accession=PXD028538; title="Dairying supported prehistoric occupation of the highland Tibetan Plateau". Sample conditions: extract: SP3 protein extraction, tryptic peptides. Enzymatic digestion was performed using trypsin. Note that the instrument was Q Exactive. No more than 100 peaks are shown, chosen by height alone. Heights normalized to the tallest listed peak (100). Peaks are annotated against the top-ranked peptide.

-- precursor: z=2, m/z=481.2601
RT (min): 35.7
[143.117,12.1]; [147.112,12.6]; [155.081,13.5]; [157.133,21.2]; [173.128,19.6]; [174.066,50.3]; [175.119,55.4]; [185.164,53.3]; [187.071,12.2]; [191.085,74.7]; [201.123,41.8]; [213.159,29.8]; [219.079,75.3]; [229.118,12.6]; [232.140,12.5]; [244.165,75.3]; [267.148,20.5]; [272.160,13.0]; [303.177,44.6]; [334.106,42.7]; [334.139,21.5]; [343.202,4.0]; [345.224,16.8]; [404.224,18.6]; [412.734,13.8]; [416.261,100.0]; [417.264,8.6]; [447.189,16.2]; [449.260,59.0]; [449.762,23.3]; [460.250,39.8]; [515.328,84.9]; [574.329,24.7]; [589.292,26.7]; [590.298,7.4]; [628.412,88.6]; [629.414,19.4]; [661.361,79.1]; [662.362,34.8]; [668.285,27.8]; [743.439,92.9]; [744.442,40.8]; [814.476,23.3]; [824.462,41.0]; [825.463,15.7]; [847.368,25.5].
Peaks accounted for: 416.261 (y4), 743.439 (y7), 628.412 (y6), 515.328 (y5), 219.079 (b2), 191.085 (a2), 449.260 (prec-CH4SO++), 175.119 (y1), 185.164 (internal LV-CO), 303.177 (y3), 334.106 (b3), 201.123 (internal N(deam)L-CO), 744.442 (y7 iso1), 213.159 (internal LV), 449.762 (prec-CH4SO++ iso1), 814.476 (y8), 629.414 (y6 iso1), 447.189 (b4), 155.081 (b2-CH4SO), 229.118 (internal N(deam)L), 232.140 (y2), 187.071 (internal AN(deam)), 417.264 (y4 iso1)
Suggested sequence: M(ox)AN(deam)LVLAGR (0.99)
Molecular formula: C40H72N12O13S
Theoretical neutral mass: 960.5063 Da
Precursor mass error: -0.6 ppm
Intensity explained: 62%
Bonds covered: 8 of 8
Precursor neutral mass: 960.506 Da
Order taken from the database: none